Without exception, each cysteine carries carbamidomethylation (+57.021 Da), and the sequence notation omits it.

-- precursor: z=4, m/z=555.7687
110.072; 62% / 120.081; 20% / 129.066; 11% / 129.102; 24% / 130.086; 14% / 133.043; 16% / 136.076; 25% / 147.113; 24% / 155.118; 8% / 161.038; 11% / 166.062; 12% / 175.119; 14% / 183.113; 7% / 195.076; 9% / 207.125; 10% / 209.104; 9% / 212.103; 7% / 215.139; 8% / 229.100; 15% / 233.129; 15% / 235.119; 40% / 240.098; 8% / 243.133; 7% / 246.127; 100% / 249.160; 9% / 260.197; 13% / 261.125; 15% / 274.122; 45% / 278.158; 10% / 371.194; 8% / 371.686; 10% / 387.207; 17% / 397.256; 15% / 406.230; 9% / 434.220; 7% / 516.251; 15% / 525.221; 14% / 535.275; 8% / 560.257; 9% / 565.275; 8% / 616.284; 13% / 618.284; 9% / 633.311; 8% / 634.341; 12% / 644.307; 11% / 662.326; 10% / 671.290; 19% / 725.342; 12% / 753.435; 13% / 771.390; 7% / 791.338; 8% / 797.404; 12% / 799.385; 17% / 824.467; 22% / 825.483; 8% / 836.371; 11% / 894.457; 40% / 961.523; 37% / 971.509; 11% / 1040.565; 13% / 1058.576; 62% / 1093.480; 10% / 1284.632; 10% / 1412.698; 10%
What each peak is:
147.113,y1 +K
260.197,y2 +L
397.256,y3 +H
753.435,y6 +LQD
824.467,y7 +A
961.523,y8 +H
1058.576,y9 +P
274.122,b2 +CI
387.207,b3 +L
516.251,b4 +E
644.307,b5 +Q
791.338,b6 +M(ox)
129.102,y1-18
130.086,y1-17
1040.565,y9-18
1284.632,y11-17
1412.698,y12-17
133.043,a1
246.127,a2
207.125,internal PH-28
209.104,internal HA
215.139,internal LE-28
235.119,internal PH
243.133,internal LE
371.194,internal LEQ
662.326,internal PHALQD
110.072,imm(H)
Top hit: CILEQM(ox)QQDPHALQDHLK 0.99
PTMs: oxidation on M6 | Elemental formula: C93H150N28O31S2 | Calculated monoisotopic mass: 2219.0463 Da | Mass error: -0.3 ppm | Matched intensity: 58% | Cleavages seen: 12 of 17 | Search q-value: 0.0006 | Precursor neutral mass: 2219.046 Da

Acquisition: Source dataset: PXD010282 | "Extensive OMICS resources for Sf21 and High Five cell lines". Species listed for the study: Spodoptera frugiperda and Trichoplusia ni. Recorded for this sample: strain: Sf21; material: cells; extract: tryptic peptides, high pH reversed-phase prefractionated; method: MaxQuant Andromeda peak list, HCD FTMS. The protease used was trypsin. The peak lists were processed by MaxQuant, which moves fragments of known charge to their 1+ m/z.